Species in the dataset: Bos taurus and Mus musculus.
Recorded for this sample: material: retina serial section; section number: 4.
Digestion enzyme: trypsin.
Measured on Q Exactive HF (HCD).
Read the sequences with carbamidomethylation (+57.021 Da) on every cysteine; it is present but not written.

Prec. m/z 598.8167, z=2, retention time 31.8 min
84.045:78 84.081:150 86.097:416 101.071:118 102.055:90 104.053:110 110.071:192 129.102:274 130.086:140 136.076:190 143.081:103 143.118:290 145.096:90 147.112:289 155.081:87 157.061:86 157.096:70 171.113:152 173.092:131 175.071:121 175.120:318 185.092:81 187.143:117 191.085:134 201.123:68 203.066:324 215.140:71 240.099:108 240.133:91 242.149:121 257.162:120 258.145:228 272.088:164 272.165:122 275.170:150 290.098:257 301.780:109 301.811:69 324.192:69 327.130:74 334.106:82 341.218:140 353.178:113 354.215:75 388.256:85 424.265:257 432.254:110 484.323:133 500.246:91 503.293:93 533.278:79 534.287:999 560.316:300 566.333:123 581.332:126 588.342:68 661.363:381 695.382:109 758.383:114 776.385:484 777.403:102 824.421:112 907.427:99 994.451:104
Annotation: y4 at 424.265; y6 +AA at 566.333; y7 +E at 695.382; y8 +E at 824.421; b2 +GI at 171.113; b3 +T at 272.165; a2 at 143.118; imm E-H2O at 84.045; imm L/I at 86.097; imm E at 102.055
Suggested sequence: GITTEEAAPTAK[Label:13C(6)15N(2)] 0.70; else something else 0.30
Observed mass: 1195.619 Da